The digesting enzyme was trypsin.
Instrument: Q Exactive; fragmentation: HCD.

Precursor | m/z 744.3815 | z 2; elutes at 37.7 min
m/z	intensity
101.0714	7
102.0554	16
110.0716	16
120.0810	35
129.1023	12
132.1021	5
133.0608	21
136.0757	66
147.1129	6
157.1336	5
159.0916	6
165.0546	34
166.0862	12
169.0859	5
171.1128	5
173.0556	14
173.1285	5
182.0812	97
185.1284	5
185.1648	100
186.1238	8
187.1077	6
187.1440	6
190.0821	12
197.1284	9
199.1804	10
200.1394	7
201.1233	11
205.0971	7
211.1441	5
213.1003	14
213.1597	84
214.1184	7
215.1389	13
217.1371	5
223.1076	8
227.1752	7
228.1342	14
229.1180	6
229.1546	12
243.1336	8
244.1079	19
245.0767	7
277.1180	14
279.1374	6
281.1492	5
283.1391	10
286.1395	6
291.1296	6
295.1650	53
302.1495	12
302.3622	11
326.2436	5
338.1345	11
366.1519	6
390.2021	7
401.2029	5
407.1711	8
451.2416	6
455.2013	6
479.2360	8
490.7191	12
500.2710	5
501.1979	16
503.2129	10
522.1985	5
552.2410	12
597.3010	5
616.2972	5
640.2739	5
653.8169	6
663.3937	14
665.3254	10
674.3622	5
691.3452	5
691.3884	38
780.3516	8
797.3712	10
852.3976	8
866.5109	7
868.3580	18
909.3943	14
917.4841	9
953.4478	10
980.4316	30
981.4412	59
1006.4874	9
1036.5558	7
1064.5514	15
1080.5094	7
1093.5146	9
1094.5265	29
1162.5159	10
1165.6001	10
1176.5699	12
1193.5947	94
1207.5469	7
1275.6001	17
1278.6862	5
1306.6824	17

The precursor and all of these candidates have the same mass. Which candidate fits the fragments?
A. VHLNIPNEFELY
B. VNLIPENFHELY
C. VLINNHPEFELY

Final answer: C, VLINNHPEFELY.

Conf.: 0.99
Annotation:
| m/z | ion |
|---|---|
| 102.06 | imm(E) |
| 110.07 | imm(H) |
| 120.08 | imm(F) |
| 136.08 | imm(Y) |
| 182.08 | y1 |
| 185.16 | a2 |
| 199.18 | int LI-CO |
| 200.14 | int IN-CO |
| 213.16 | b2 |
| 215.14 | int EL-CO |
| 227.18 | int LI |
| 228.13 | int IN |
| 243.13 | int EL |
| 277.12 | int EF |
| 295.17 | y2 |
| 326.24 | b3 |
| 366.15 | int NNH |
| 390.20 | int FEL |
| 479.24 | int INNH |
| 503.21 | int PEFE |
| 597.30 | b10++ |
| 616.30 | int PEFEL |
| 663.39 | a6 |
| 674.36 | b6-NH3 |
| 691.39 | b6 |
| 797.37 | y6 |
| 917.48 | b8 |
| 1036.56 | a9 |
| 1064.55 | b9 |
| 1162.52 | y9 |
| 1165.60 | a10 |
| 1176.57 | b10-NH3 |
| 1193.59 | b10 |
| 1275.60 | y10 |
| 1278.69 | a11 |
| 1306.68 | b11 |